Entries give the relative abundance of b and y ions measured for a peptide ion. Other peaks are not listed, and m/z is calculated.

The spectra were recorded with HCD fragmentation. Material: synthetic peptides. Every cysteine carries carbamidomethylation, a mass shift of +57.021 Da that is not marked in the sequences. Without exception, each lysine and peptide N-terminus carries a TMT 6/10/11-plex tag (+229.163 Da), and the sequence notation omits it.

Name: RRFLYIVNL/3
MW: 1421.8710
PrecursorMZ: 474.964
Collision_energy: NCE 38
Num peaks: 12
132.102 20 y1
246.145 8 y2
271.690 3 b2 2+
345.224 3 b3 2+
386.271 2 b1
401.766 12 b4 2+
483.298 100 b5 2+
539.840 91 b6 2+
589.374 32 b7 2+
646.395 38 b8 2+
965.588 3 b5
1078.672 2 b6

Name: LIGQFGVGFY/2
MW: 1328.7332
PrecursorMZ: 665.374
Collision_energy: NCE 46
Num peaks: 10
182.081 17 y1
329.150 4 y2
343.254 56 b1
456.338 39 b2
513.360 40 b3
641.418 100 b4
788.487 28 b5
845.508 47 b6
944.577 4 b7
1001.598 3 b8

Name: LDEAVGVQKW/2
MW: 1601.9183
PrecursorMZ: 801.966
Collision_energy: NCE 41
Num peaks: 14
343.254 36 b1
458.281 100 b2
562.355 37 y2
587.324 84 b3
658.361 90 b4
690.414 33 y3
757.429 41 b5
789.482 11 y4
814.451 67 b6
846.503 29 y5
913.519 26 b7
945.572 7 y6
1041.578 16 b8
1145.652 5 y8

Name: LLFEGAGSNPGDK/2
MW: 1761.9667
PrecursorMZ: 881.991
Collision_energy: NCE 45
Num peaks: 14
343.254 100 b1
376.276 52 y1
456.338 49 b2
548.324 4 y3
603.407 18 b3
645.377 29 y4
732.449 12 b4
759.420 2 y5
789.471 12 b5
846.452 1 y6
860.508 5 b6
903.473 2 y7
917.529 4 b7
1118.604 1 b9

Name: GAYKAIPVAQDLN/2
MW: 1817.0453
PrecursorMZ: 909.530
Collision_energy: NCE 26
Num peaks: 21
133.061 2 y1
246.145 2 y2
358.229 2 b2
361.172 1 y3
489.230 5 y4
521.292 2 b3
531.839 34 b6 2+
560.267 6 y5
580.366 2 b7 2+
629.900 27 b8 2+
665.418 16 b9 2+
729.448 29 b10 2+
756.389 43 y7
786.961 100 b11 2+
843.503 84 b12 2+
869.473 2 y8
878.550 4 b4
949.587 7 b5
1062.671 36 b6
1258.792 4 b8
1329.829 2 b9

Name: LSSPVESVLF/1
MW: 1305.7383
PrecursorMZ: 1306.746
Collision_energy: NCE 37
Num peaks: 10
279.170 2 y2
343.254 60 b1
430.286 78 b2
517.318 100 b3
614.371 6 b4
713.440 37 b5
842.482 66 b6
929.514 61 b7
1028.583 14 b8
1141.667 5 b9

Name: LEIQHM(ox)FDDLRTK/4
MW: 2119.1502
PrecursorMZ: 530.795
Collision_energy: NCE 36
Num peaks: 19
317.216 1 y3 2+
343.254 4 b1
373.758 100 y4 2+
376.276 3 y1
425.753 12 b5 2+
431.271 7 y5 2+
469.913 2 y9 3+
472.297 19 b2
477.323 6 y2
488.785 2 y6 2+
499.271 4 b6 2+
562.319 13 y7 2+
585.381 14 b3
630.318 1 b8 2+
635.837 5 y8 2+
687.832 4 b9 2+
704.366 3 y9 2+
713.440 20 b4
850.498 2 b5

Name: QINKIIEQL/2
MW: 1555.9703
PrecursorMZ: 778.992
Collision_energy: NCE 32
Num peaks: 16
260.160 4 y2
358.229 24 b1
389.203 2 y3
471.313 12 b2
471.810 18 b4 2+
528.352 48 b5 2+
584.895 74 b6 2+
649.416 100 b7 2+
713.445 86 b8 2+
942.614 4 b4
972.629 4 y6
1055.698 5 b5
1086.672 9 y7
1168.782 5 b6
1199.756 11 y8
1297.824 4 b7

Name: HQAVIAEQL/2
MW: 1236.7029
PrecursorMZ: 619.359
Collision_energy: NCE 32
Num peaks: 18
132.102 6 y1
260.160 24 y2
333.200 100 b4 2+
367.229 15 b1
389.203 3 y3
389.742 67 b5 2+
425.261 49 b6 2+
460.240 3 y4
489.782 29 b7 2+
495.288 15 b2
553.811 6 b8 2+
566.325 42 b3
573.324 1 y5
665.393 99 b4
778.477 64 b5
849.514 40 b6
978.557 36 b7
1106.616 2 b8